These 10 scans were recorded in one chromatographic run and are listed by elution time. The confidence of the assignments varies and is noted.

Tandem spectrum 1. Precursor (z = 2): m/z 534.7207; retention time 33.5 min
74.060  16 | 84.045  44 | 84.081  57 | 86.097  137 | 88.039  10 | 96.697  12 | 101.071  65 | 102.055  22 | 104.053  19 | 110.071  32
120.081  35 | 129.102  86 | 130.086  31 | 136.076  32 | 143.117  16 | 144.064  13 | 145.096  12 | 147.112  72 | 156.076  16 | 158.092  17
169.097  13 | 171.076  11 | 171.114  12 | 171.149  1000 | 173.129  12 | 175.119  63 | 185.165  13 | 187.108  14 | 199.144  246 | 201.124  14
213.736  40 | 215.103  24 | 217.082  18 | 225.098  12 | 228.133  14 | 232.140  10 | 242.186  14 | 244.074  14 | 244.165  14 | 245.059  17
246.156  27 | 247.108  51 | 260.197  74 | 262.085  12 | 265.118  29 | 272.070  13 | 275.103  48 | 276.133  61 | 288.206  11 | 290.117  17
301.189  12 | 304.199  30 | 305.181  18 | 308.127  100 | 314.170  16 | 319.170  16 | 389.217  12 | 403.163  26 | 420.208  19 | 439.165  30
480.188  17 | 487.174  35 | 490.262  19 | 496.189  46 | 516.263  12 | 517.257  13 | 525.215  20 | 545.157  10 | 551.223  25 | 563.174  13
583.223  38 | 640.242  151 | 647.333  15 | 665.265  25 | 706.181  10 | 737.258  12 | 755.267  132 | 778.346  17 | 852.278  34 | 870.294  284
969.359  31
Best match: QC(cm)LNAC(cm)SGR isolated at M+1 (prob. 0.90)
Theoretical neutral mass: 1066.4172 Da | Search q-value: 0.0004 | From protein: Tenascin-R (TNR, F7C5R7) | Organism: Callithrix jacchus
Peak identities:
ion	m/z
imm(L/I)	86.097
a1	101.071
y1	175.119
imm(Q-17)	84.045
b3	403.163
y6	665.265
y5	551.223
p-18(2+)	525.215
y7	778.346
y4	480.188
y1-17	158.092
y3	319.170
b2-18	272.070
a2	262.085
y2	232.140

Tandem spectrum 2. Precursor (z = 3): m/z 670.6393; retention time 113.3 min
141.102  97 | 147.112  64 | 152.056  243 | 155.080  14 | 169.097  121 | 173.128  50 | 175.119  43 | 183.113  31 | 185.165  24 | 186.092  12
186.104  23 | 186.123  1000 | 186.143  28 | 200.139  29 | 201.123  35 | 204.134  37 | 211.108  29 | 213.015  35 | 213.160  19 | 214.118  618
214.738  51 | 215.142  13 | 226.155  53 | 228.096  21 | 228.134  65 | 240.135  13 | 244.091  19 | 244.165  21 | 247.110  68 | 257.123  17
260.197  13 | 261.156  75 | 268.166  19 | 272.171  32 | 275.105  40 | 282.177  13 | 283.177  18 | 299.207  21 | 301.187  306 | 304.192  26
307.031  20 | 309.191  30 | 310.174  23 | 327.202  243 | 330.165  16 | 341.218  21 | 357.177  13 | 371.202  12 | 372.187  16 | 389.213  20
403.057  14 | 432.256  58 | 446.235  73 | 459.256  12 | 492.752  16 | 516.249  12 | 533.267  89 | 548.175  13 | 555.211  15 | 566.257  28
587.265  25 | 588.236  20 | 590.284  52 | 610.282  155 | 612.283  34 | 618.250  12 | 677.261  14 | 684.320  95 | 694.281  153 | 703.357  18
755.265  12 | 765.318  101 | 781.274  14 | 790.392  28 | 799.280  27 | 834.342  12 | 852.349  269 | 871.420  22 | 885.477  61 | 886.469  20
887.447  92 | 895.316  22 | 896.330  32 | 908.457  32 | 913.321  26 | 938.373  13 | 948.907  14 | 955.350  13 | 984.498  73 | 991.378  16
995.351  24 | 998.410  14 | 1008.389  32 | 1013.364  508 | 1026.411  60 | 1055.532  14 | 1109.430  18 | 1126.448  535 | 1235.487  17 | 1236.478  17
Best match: INEDSN(deam)HGSAPPSLSSDPGK (prob. 0.90)
Theoretical neutral mass: 2008.8974 Da | From protein: 1-phosphatidylinositol 4,5-bisphosphate phosphodiesterase (PLCB1, U3EKX0) | Organism: Callithrix jacchus
Peak identities:
ion	m/z
y2-18	186.123
y3	301.187
y9	887.447
y10	984.498
b2	228.134
y1	147.112
b10	1026.411
y6	590.284
y2	204.134
b10-18	1008.389
b2-17	211.108
a2	200.139
y8	790.392
y7	703.357
y3-18	283.177
y10(2+)	492.752
y19(2+)	948.907
y11	1055.532
a10	998.410
b3	357.177

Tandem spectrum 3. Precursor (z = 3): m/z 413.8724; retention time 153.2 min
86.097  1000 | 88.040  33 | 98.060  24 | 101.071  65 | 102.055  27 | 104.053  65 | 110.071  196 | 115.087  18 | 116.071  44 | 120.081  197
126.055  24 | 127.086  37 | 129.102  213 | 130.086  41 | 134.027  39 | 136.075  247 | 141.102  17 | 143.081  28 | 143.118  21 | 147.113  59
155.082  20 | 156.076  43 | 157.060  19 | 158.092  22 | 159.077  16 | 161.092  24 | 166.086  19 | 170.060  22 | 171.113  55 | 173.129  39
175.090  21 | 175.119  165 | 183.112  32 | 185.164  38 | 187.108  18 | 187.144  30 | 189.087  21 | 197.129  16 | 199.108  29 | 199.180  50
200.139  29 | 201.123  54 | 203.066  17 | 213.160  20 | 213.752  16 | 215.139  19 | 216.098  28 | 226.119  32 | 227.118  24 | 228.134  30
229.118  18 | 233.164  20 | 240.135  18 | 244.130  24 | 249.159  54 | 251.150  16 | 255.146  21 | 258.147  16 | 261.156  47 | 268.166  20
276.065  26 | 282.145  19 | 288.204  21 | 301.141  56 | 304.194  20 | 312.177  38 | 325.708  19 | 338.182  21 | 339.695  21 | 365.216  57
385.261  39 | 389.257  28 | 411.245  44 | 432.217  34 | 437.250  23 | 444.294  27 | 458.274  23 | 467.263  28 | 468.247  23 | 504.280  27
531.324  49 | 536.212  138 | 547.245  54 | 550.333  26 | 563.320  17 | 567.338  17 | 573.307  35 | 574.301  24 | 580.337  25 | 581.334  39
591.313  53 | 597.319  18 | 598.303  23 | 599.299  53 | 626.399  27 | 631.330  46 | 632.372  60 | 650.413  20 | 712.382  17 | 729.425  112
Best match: KLFDSIC(cm)NNK (prob. 0.85)
Theoretical neutral mass: 1238.5965 Da | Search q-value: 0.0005
Peak identities:
ion	m/z
imm(L/I)	86.097
y1-18	129.102
imm(F)	120.081
y4	536.212
y1	147.113
b5	591.313
y2	261.156
y1-17	130.086
b5-18	573.307
imm(D)	88.040
b3	389.257
b4	504.280
y2-17	244.130
a5	563.320

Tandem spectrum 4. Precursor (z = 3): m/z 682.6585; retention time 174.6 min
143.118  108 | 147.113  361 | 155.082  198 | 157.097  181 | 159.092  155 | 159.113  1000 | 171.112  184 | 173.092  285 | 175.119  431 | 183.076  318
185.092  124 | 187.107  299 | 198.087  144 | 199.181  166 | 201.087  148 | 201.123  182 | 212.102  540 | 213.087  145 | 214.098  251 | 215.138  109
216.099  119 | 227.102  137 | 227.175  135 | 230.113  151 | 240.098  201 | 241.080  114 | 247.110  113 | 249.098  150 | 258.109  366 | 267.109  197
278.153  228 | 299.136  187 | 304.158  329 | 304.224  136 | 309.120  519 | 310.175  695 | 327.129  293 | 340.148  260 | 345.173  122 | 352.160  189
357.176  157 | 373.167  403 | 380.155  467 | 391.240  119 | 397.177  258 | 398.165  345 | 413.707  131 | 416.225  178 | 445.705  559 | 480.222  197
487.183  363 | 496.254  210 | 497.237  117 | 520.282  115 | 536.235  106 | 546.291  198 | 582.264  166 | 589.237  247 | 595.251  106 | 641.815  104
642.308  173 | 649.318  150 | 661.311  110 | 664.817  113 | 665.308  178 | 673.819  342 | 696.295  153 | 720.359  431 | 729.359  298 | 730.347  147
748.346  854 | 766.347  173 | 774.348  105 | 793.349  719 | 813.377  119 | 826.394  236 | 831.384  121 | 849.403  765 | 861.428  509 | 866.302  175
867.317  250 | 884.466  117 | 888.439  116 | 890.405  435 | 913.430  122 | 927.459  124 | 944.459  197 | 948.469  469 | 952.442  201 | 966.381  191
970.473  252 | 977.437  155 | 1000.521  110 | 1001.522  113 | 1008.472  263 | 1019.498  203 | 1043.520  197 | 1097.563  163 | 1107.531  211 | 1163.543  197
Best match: SVPEFHATTVSPPTDGM(ox)TR (prob. 0.99)
Theoretical neutral mass: 2044.9524 Da | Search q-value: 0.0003 | From protein: Microtubule associated protein 1A (MAP1A, F7HYN0) | Organism: Callithrix jacchus
Peak identities:
ion	m/z
a2	159.113
y7	793.349
y8(2+)	445.705
y3(2+)	212.102
y8	890.405
y1	175.119
b2	187.107
y7(2+)	397.177
b9	970.473
b9-18	952.442
y4	480.222
y4-64	416.225
int. PEFHA	582.264
y9	977.437
y6	696.295
y8-64(2+)	413.707
y9-64	913.430
y5	595.251

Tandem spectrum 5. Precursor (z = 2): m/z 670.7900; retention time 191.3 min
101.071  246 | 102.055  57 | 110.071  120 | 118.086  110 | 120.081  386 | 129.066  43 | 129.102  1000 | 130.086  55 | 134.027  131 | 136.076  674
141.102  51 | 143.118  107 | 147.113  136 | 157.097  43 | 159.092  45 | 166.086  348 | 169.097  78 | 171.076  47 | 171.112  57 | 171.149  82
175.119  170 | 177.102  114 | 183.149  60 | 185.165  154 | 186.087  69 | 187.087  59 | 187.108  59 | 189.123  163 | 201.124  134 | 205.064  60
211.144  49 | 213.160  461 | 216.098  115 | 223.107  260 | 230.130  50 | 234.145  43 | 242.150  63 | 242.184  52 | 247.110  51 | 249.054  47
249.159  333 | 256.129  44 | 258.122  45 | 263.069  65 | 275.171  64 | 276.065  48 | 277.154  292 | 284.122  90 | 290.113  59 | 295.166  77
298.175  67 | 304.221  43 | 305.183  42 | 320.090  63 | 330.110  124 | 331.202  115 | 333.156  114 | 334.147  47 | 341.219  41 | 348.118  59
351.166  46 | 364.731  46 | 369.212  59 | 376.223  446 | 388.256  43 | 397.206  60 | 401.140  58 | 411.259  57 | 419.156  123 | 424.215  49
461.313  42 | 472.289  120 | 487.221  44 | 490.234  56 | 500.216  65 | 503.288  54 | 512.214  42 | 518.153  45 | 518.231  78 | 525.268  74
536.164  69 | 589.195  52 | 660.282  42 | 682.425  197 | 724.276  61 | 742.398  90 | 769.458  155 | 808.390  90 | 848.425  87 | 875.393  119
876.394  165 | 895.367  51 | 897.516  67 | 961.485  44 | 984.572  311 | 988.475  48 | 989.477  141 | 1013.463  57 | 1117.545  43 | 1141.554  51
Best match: VSC(cm)LGVTDDGM(ox)AV (prob. 0.80)
Peak identities:
ion	m/z
y2	189.123
b3-18	330.110
y1	118.086
b5	518.231
b2-18	169.097
b5-18	500.216
y7	724.276
b3	348.118
b2	187.108
y2-18	171.112
a5	490.234
y7-64	660.282

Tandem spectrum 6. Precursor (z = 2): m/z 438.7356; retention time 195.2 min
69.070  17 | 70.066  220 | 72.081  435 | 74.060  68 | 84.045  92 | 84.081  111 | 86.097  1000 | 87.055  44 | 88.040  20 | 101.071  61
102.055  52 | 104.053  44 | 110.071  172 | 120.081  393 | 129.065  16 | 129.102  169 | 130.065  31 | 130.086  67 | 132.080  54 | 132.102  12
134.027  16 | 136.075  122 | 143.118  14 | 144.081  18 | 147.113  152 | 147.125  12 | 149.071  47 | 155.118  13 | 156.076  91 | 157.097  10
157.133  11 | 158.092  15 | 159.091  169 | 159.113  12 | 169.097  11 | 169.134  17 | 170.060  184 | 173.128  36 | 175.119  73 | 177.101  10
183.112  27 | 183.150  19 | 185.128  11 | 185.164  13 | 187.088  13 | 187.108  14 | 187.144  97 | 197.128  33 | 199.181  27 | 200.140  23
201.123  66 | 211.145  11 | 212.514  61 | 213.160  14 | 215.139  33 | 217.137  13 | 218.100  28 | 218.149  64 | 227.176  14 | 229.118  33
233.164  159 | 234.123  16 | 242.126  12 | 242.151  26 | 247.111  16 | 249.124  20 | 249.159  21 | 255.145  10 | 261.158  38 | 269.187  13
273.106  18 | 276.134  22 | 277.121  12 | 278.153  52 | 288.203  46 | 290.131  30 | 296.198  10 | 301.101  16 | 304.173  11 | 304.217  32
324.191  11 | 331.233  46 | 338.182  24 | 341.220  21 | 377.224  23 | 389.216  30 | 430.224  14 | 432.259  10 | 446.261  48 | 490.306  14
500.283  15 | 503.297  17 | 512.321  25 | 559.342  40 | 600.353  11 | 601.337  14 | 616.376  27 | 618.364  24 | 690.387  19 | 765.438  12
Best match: WMLN(deam)LAK (prob. 0.98)
Theoretical neutral mass: 875.4575 Da | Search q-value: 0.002 | From protein: 2',3'-cyclic-nucleotide 3'-phosphodiesterase (CNP, A0A8I3X301) | Organism: Callithrix jacchus
Peak identities:
ion	m/z
imm(L/I)	86.097
y1-18	129.102
imm(W)	159.091
y1	147.113
imm(K-17)	84.081
y1-17	130.086
y2-17	201.123
y2	218.149
y4	446.261
y3	331.233
imm(M)	104.053
y5	559.342
a2	290.131
y2-18	200.140
y6	690.387
p-17(2+)	430.224

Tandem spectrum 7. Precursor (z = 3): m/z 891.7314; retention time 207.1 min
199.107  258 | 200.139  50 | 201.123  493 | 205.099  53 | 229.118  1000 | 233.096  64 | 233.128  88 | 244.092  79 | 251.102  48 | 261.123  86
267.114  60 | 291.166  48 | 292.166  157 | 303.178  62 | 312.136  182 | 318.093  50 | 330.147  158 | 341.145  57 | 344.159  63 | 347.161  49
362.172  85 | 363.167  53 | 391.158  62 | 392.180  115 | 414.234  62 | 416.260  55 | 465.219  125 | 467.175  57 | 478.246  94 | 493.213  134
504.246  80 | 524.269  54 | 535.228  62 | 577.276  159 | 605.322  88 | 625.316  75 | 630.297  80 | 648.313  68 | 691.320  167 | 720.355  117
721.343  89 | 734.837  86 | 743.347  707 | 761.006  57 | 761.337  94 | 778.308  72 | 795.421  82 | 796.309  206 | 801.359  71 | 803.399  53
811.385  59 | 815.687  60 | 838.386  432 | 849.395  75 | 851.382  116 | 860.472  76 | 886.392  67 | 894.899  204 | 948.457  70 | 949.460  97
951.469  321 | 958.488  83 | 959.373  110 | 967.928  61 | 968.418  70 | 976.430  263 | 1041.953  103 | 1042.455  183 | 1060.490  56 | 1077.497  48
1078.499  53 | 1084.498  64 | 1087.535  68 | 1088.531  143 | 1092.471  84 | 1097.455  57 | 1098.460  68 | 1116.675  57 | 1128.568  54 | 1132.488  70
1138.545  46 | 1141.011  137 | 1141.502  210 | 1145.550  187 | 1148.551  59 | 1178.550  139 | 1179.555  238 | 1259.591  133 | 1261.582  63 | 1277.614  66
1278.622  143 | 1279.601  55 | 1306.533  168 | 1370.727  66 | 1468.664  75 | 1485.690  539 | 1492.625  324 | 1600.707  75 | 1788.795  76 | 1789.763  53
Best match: VEYPTMYSTDPENGHLFNC(cm)IQR isolated at M+1 (prob. 0.99)
Theoretical neutral mass: 2671.1683 Da | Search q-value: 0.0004 | From protein: Glutathione S-transferase 3, mitochondrial (MGST3, U3F5B8) | Organism: Callithrix jacchus
Peak identities:
ion	m/z
b2	229.118
y12(2+)	743.347
y12	1485.690
a2	201.123
y6	838.386
y7	951.469
y16(2+)	976.430
int. PT	199.107
y15(2+)	894.899
y9	1145.550
y17(2+) iso1	1042.455
int. PTM-18	312.136
y5	691.320
y4	577.276
int. PTM	330.147
y8	1088.531
y19(2+)	1141.011
int. YPTM	493.213
y10	1259.591
y14(2+)	851.382
b3	392.180
y17(2+)	1041.953
y19(3+) iso1	761.337
int. YP-28	233.128
y12-17(2+)	734.837
int. YP	261.123
int. YPT	362.172
y18(2+)	1092.471
y10(2+)	630.297
int. EN	244.092
y15	1788.795
y12-17	1468.664
y13	1600.707
y19-17(2+)	1132.488
int. PENGHL	648.313
y15-17(2+)	886.392
int. TM	233.096
int. YPT-18	344.159
int. PENGH	535.228
y2	303.178
int. YSTD	467.175
y19(3+)	761.006
int. PEN	341.145
y3	416.260
int. TM-28	205.099
int. YS	251.102

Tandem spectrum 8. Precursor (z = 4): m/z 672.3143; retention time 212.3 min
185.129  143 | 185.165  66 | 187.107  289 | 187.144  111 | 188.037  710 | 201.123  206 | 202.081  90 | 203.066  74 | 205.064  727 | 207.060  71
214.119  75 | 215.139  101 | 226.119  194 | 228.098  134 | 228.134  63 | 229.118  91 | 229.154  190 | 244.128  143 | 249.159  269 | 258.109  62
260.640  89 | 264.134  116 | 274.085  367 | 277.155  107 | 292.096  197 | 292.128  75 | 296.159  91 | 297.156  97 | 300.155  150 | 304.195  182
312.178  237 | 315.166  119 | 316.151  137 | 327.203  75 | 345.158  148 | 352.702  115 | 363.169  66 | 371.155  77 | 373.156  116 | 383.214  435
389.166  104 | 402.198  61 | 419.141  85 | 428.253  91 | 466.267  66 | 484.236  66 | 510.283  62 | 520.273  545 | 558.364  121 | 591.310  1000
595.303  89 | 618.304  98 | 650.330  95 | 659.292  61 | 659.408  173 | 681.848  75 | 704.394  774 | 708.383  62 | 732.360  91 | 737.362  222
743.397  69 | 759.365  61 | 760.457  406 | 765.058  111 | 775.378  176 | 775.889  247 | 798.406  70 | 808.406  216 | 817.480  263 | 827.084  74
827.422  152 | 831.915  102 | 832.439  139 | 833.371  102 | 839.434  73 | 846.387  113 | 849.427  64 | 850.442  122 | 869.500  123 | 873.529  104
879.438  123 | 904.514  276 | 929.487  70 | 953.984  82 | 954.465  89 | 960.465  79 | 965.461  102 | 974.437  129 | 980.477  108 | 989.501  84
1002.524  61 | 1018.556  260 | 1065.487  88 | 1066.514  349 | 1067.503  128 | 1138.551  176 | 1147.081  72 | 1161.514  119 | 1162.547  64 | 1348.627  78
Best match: KKTDDDAEAIC(cm)SMC(cm)N(deam)ALTTAQIVK (prob. 0.30) or KKTDDDAEAIC(cm)SMC(cm)NALTTAQIVK isolated at M+1 (prob. 0.30)
Either deamidation, or the instrument picked a heavier isotope.
Peak identities (best match):
ion	m/z
y7	760.457
y2-17	229.154
y6	659.408
b9	974.437
y5	558.364
y8	873.529
b4-18(2+)	228.134
b12-18(2+)	659.292

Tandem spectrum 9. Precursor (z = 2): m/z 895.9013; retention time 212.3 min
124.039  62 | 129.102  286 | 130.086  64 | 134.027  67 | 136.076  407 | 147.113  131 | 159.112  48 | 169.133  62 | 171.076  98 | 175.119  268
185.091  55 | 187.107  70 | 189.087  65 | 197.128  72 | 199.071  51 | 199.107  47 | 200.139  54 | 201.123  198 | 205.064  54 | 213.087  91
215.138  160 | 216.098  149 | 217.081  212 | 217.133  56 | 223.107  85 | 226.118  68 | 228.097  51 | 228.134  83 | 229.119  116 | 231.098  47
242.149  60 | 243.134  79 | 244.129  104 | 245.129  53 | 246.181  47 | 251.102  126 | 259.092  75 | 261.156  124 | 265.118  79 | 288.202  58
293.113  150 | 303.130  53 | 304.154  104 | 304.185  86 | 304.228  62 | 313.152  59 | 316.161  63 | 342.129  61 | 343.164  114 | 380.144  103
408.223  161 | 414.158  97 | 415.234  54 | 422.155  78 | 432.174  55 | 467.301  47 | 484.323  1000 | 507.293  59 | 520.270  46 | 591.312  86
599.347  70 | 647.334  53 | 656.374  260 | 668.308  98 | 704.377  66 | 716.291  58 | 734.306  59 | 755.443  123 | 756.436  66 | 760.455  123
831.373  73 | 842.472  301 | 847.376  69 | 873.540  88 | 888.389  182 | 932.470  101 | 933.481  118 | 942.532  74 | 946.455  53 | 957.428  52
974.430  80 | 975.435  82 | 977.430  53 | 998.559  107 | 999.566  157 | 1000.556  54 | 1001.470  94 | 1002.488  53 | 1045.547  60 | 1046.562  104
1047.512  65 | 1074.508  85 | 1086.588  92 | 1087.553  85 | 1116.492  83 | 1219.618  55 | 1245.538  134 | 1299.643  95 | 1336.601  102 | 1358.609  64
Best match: TDSQLEDLGYC(cm)VFNK isolated at M+1 (prob. 0.99)
Theoretical neutral mass: 1788.7876 Da | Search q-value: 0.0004 | From protein: Microtubule-associated protein (MAP2, A0A2R8P7U8) | Organism: Callithrix jacchus
Peak identities:
ion	m/z
imm(Y)	136.076
y1-18	129.102
b2	217.081
y7	888.389
y3	408.223
y10	1245.538
y1	147.113
y2	261.156
y2-17	244.129
y5	668.308
b4-18	414.158
y8	1001.470
y9	1116.492
y6	831.373
a2	189.087
y1-17	130.086
y11	1358.609
y4	507.293
b4	432.174
b2-18	199.071

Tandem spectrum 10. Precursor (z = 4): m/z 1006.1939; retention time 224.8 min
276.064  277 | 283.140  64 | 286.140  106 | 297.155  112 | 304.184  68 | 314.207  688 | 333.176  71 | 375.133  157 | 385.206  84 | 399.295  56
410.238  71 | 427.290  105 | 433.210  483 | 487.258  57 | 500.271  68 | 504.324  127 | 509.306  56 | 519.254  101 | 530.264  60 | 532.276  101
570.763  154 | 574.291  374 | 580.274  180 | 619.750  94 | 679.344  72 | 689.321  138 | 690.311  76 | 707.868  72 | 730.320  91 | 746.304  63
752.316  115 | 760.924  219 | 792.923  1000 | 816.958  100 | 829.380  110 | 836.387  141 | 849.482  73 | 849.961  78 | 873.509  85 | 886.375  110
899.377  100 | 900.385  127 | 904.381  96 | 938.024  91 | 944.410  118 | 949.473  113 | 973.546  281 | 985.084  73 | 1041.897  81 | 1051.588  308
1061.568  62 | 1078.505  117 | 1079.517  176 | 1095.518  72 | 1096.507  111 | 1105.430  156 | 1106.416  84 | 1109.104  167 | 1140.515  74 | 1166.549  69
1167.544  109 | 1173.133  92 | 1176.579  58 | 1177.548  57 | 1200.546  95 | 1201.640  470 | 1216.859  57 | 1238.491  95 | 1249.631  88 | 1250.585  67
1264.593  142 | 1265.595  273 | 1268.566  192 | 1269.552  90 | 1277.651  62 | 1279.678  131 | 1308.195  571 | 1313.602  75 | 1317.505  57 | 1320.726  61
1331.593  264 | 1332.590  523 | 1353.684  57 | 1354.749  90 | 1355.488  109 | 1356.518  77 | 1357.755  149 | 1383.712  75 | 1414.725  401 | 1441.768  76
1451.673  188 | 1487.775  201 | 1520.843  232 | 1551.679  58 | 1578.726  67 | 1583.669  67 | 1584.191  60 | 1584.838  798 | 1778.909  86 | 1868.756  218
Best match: NC(cm)VTFPHPDTM(ox)PEQQLLKPTEWSYC(cm)DYFWADK (prob. 0.90)
Theoretical neutral mass: 4020.7321 Da | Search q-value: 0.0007
Peak identities:
ion	m/z
b2	276.064
y14	1868.756
b3	375.133
y8	1105.430
b15(2+)	900.385
y7	944.410
y6	829.380
b20-18(2+)	1167.544
y4	519.254
y3	333.176
b11	1317.505

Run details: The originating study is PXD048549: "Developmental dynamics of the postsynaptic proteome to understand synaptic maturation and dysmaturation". Species in the dataset: Callithrix jacchus and Mus musculus. Postsynaptic density purified by differential and sucrose gradient centrifugation; reduction, carboxymethylation, desalting, trypsin digestion; nano-LC C18 250 min gradient on Q Exactive HF-X, positive mode, top-10 data-dependent acquisition, label-free quantification. Sample details: health: normal; time: adult; extract: postsynaptic density fraction. Peptides were produced with trypsin as the protease. Fragmentation was carried out by HCD, with Q Exactive HF-X as the instrument.